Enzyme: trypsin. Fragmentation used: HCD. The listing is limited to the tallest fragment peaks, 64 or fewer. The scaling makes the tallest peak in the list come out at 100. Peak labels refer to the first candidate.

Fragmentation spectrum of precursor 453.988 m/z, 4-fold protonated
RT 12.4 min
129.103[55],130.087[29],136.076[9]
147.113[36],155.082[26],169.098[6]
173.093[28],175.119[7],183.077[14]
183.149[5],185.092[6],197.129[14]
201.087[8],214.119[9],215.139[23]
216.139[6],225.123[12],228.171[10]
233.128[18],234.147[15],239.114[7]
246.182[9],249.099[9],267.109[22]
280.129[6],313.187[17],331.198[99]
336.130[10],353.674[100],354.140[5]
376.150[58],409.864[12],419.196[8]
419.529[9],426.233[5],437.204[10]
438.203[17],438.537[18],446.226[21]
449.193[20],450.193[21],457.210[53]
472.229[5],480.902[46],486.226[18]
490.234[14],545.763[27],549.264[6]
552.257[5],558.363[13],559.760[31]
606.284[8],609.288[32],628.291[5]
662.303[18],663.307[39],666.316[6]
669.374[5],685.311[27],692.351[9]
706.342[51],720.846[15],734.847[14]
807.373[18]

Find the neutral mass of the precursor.
1811.923 Da, calculated as (m/z − 1.00728) × 4.

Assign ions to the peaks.
y1 +K	147.113
y2 +V	246.182
y6	558.363
b2 +HE	267.109
b8^2	486.226
b9^2 +F	559.760
b10^2 +H	628.291
b10^3	419.196
b11^3 +G	438.203
b12^2 +G	685.311
b12^3	457.210
b13^2 +V	734.847
b13^3	490.234
y1-18	129.103
y1-17	130.087
y2-18	228.171
b2-18	249.099
a2	239.114
int GGV	214.119
int GGVV	313.187
b10^3 isotope	419.529
b11^3 isotope	438.537

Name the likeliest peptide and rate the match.
* HEENHRPAFHGGVVVK, very high, 99%